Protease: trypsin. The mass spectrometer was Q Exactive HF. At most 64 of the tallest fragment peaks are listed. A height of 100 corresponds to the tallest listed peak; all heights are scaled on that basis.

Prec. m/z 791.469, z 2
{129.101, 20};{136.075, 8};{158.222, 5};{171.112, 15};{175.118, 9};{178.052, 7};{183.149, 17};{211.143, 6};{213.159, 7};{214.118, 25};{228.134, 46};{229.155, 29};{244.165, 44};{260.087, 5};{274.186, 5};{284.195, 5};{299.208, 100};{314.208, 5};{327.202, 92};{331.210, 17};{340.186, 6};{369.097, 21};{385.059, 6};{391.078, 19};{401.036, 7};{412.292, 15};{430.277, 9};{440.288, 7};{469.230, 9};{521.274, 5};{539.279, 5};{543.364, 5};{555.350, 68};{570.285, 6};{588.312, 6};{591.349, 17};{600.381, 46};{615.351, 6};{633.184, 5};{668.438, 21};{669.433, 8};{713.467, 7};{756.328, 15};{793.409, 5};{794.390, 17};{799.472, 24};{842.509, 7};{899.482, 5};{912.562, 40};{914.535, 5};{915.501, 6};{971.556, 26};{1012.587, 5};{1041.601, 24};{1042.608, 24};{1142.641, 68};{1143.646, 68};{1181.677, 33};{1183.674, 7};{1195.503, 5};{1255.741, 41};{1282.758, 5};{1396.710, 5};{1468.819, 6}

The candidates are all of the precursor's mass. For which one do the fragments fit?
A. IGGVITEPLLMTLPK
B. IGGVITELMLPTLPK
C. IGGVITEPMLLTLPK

Answer: B

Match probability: 0.99
Peaks accounted for:
129.101 y1-H2O
171.112 b2
183.149 int. LP-CO
211.143 int. LP
214.118 int. GGV
228.134 b3
244.165 y2
299.208 a4
327.202 b4
412.292 a5
440.288 b5
555.350 y5
668.438 y6
799.472 y7
912.562 y8
1041.601 y9
1042.608 y9 iso1
1142.641 y10
1143.646 y10 iso1
1255.741 y11
1468.819 y14
Likely also present: LVTYGVVSGDVTPIEEIGLVGVR, charge 3, m/z 791.44; its peaks: y1 175.118, b2 213.159, y2 274.186, b3 314.208, y3 331.210, y4 430.277, y5 543.364, y6 600.381, y7 713.467, y8 842.509, y9 971.556